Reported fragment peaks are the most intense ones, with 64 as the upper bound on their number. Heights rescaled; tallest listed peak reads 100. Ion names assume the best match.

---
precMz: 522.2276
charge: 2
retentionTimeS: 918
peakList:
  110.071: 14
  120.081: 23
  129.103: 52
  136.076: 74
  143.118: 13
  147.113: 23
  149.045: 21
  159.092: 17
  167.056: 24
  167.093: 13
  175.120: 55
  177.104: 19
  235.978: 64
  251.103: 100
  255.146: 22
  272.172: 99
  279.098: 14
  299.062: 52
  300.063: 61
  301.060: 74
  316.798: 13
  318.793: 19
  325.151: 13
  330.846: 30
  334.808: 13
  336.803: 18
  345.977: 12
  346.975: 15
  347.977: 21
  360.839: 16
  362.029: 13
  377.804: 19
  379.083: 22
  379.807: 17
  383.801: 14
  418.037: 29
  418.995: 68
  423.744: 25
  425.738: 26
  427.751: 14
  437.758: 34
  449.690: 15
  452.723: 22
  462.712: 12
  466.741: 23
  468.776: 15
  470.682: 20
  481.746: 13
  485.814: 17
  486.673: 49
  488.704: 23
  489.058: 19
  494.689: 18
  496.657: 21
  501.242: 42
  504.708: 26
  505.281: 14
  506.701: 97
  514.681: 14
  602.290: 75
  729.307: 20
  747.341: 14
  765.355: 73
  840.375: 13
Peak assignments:
- y1, 175.120
- y2, 272.172
- y4, 501.242
- y5, 602.290
- y6, 765.355
- b2, 279.098
- y2-NH3, 255.146
- y6-H2O, 747.341
- a2, 251.103
- imm(Y), 136.076
Candidate peptides:
1) DYYTGD(+57.02)PR, probability 75%

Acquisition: The biological source of the sample is Arabidopsis thaliana. Sample details: strain: Col-0; extract: anti-FLAG immunoprecipitation of pupylated proteins. Protease: trypsin. Peptides were fragmented with HCD and the spectra were recorded on Orbitrap Fusion Lumos.